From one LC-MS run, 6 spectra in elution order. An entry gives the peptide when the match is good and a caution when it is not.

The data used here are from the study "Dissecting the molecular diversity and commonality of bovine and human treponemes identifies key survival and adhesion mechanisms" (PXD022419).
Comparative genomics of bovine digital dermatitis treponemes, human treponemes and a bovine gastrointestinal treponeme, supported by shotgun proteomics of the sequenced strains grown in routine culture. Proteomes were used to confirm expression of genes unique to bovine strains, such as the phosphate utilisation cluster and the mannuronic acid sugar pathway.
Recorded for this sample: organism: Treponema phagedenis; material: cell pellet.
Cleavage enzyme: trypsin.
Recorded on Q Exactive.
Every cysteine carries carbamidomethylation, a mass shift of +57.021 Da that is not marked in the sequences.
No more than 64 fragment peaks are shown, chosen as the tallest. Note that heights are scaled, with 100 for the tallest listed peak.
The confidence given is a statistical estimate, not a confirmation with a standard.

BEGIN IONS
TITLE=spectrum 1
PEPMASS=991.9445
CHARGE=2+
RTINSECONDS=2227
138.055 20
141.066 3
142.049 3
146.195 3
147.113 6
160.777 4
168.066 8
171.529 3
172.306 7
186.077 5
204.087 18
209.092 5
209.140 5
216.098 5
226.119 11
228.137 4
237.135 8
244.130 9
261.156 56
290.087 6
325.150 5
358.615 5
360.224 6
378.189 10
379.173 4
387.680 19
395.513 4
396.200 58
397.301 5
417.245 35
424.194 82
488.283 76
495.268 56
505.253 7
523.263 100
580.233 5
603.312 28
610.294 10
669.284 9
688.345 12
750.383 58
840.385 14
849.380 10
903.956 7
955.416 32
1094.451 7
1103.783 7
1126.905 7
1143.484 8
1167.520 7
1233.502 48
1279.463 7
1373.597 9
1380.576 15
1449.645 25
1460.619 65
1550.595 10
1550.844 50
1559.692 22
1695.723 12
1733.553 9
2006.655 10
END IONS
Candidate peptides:
- GGTAHVSTEDYDFN(deam)AGVNK (prob. 99%)
Precursor error: +4.6 ppm; Stretches of unproven order: G1-T3, A4-H5, T8-E9, Y11-D12
Peak annotations: 147.113: y1, 209.140: internal-HV-CO, 216.098: b3, 228.137: internal-AGV, 237.135: internal-HV, 244.130: y2-NH3, 261.156: y2, 360.224: y3, 396.200: a5, 417.245: y4, 424.194: b5, 488.283: y5, 495.268: a6, 505.253: b6-H2O, 523.263: b6, 603.312: y6, 610.294: b7, 750.383: y7, 840.385: b9, 955.416: b10, 1233.502: b12, 1373.597: y12, 1380.576: b13, 1460.619: y13, 1559.692: y14

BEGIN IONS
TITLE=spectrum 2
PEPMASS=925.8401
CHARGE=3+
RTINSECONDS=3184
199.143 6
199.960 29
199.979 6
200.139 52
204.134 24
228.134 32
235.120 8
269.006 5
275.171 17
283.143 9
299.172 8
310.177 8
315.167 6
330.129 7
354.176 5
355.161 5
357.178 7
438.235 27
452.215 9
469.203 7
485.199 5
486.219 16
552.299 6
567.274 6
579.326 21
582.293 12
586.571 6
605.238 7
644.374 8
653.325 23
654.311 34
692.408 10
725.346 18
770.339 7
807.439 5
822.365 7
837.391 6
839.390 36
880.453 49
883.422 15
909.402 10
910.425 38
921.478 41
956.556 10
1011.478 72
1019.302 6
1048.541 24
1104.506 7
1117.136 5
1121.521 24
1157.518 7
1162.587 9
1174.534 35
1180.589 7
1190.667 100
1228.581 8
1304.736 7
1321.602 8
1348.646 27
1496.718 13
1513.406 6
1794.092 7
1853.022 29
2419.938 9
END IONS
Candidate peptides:
- VVTAAHIDNPPEQVLPHLQALAQQGK via the M+1 peak (prob. 90%)
Stretches of unproven order: T3-H6, P10-L15, P16-H17, L18-A20, L21-Q24, G25-K26
Peak annotations: 199.143: b2, 204.134: y2, 315.167: y3-NH3, 355.161: internal-PEQ, 357.178: internal-EQV, 452.215: internal-PPEQ, 579.326: b6, 644.374: y6, 692.408: b7, 807.439: b8, 921.478: b9, 956.556: y9, 1190.667: y11

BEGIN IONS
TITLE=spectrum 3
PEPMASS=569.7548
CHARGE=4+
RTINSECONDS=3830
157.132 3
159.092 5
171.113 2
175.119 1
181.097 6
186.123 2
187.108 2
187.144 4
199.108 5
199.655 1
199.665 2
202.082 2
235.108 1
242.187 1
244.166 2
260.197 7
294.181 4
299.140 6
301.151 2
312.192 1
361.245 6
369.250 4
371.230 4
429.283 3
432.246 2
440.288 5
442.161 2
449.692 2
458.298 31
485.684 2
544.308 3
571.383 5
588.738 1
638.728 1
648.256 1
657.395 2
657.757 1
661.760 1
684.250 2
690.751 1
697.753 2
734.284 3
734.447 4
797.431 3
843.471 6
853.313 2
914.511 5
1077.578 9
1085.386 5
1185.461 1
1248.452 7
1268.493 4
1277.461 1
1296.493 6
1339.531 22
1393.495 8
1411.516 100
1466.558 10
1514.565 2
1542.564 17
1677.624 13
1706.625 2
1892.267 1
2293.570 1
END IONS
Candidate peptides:
- YYDVVTCQTQDMYLPTLK with a calcium ion in place of two protons (+37.947 Da) (unlocalised) (prob. 40%)
- something else (prob. 60%)
Peak annotations: 171.113: internal-PT-CO, 181.097: internal-PT-H2O, 199.108: internal-PT, 242.187: y2-H2O, 260.197: y2, 294.181: internal-LPT-H2O, 299.140: a2, 312.192: internal-LPT, 361.245: y3, 440.288: y4-H2O, 458.298: y4, 571.383: y5, 734.447: y6, 1268.493: a10, 1296.493: b10, 1393.495: b11-H2O, 1411.516: b11, 1514.565: a12, 1542.564: b12

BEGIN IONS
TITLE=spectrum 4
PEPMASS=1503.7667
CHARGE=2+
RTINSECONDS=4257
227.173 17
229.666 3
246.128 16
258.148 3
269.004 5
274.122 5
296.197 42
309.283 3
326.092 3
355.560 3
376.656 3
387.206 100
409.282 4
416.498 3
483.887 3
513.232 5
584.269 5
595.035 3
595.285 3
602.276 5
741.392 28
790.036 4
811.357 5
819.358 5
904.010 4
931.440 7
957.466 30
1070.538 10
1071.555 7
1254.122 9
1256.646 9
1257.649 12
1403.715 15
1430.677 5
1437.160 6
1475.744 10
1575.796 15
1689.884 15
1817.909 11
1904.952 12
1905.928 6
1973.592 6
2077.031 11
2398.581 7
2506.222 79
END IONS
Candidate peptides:
- LICIPSTSGTASEITAFSVITDTENHIK via the M+1 peak (prob. 90%)
Stretches of unproven order: P5-G9, T10-A11, E13-I14, T15-A16, S18-V19, T21-D22, T23-K28
Peak annotations: 227.173: b2, 246.128: internal-IC-CO, 274.122: internal-IC, 387.206: b3, 741.392: y6, 957.466: y8, 1070.538: y9, 1256.646: y11, 1257.649: y11 M+1, 1403.715: y12, 1575.796: y14, 1817.909: y16, 1904.952: y17, 2077.031: y19, 2506.222: y24

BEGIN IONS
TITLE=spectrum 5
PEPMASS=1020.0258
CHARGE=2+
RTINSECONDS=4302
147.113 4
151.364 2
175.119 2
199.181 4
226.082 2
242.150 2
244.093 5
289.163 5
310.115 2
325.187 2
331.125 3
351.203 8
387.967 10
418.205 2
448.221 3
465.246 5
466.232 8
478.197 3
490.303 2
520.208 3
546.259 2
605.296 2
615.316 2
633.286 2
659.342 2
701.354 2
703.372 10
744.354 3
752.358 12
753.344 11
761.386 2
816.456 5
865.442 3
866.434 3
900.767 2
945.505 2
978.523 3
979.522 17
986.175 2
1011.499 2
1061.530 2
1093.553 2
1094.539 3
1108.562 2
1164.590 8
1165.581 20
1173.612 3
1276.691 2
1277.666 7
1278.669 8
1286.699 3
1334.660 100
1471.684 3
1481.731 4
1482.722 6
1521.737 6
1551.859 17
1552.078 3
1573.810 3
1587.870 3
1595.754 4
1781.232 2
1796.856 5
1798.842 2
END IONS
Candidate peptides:
- KLFENEIADLISAENGFK via the M+1 peak (prob. 70%)
- KLFENEIADLISAEN(deam)GFK (prob. 30%)
Peak annotations (first sequence): 147.113: y1, 351.203: y3, 448.221: y4-NH3, 465.246: y4, 615.316: b5-NH3, 744.354: b6-NH3, 752.358: y7, 761.386: b6, 865.442: y8, 945.505: b8, 978.523: y9, 979.522: y9 M+1, 1093.553: y10, 1164.590: y11, 1173.612: b10, 1277.666: y12, 1278.669: y12 M+1, 1286.699: b11, 1573.810: b14, 1796.856: y16

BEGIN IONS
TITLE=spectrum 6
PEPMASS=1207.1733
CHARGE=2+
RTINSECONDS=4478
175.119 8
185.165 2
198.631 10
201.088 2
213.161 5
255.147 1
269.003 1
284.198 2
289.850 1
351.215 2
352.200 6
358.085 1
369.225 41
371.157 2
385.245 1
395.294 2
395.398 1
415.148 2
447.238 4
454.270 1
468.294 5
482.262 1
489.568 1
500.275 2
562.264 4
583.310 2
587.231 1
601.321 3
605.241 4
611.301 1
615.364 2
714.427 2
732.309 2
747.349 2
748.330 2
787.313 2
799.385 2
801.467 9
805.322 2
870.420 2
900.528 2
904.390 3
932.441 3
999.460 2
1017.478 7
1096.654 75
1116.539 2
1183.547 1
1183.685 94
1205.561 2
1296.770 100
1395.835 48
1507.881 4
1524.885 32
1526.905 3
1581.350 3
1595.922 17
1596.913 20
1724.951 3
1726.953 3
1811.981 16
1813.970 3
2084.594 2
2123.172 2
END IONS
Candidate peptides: no reliable match